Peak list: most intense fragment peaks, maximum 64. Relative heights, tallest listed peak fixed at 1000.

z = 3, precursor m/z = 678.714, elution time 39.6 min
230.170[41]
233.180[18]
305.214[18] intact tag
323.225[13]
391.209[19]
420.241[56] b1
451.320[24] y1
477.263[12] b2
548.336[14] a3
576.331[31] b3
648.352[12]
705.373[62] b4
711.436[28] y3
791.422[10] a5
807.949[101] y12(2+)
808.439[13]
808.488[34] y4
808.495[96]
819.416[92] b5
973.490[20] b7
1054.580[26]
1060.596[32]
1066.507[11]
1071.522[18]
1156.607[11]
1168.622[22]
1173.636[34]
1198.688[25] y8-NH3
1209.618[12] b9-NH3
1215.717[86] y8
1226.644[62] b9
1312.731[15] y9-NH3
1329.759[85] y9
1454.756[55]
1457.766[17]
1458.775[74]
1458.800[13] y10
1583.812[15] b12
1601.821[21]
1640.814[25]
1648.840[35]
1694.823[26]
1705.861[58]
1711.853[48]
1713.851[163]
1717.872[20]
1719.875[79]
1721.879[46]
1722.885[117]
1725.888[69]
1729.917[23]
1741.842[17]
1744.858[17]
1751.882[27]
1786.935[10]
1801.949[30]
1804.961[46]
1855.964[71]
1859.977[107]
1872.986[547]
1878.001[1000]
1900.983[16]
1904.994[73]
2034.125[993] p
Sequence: (tmtpro)-DGVENPGPRPPYK(tmtpro)
Confidence: 0.99
Calculated monoisotopic mass: 2033.1191 Da | Intensity explained: 36% | Cleavages seen: 9 of 12 | Precursor neutral mass: 2033.120 Da

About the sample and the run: The sample was prepared from Rattus norvegicus. The sample: material: hippocampus; time: young adult (8 weeks old at start); tmt mix: ethanol gavage and water gavage rats; fraction: 23. Peptides were produced with trypsin as the protease. Mass spectrometer used: Q Exactive HF.